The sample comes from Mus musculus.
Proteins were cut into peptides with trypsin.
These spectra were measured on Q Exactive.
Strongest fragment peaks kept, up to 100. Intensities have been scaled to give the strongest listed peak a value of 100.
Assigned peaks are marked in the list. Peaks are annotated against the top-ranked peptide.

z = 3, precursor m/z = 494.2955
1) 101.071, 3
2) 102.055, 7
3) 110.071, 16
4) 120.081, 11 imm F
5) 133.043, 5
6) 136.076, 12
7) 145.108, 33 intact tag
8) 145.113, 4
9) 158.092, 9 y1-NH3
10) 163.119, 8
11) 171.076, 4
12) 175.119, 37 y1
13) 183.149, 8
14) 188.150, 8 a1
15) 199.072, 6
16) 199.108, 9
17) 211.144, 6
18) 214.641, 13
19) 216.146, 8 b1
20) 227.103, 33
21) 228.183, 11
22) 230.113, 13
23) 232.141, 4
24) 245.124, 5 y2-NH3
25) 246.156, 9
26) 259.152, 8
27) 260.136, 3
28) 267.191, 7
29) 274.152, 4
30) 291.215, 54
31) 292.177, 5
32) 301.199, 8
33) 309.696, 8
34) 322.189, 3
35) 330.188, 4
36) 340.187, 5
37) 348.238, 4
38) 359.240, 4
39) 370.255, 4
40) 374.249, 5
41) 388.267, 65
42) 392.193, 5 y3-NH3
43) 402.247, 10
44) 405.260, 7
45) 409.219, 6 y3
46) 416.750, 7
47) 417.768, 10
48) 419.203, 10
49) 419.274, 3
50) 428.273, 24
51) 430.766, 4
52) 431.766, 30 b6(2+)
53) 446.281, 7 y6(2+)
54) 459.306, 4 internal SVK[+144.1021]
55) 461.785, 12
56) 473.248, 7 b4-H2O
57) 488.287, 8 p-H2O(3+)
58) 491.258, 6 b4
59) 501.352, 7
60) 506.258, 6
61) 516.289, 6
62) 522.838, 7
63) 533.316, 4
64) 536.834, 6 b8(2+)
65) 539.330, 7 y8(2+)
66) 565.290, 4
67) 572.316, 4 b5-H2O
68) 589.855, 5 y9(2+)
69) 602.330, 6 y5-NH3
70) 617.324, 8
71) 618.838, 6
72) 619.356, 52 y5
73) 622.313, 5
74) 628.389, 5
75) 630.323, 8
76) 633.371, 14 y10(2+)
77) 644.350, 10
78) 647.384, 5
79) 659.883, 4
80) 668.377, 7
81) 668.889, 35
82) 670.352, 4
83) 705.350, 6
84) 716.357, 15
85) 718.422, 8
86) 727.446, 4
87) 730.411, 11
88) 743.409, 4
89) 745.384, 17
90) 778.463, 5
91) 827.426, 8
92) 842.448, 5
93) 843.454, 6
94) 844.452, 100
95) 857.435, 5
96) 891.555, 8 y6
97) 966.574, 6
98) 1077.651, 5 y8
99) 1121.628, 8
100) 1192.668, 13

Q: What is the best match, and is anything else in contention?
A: [+144.1021]-ASTSVK[+144.1021]PIFSR (very strong, 99%)

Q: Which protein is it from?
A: NADH dehydrogenase [ubiquinone] 1 alpha subcomplex subunit 6 (Ndufa6, Q9CQZ5), residues 16 to 26.

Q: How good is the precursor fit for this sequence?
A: By calculation the m/z is 494.2957, which means an error of -0.4 ppm.

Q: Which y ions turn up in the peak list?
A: y1, y3, y5, y6, y8, y9 and y10.

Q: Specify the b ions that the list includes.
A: b1, b4, b6 and b8.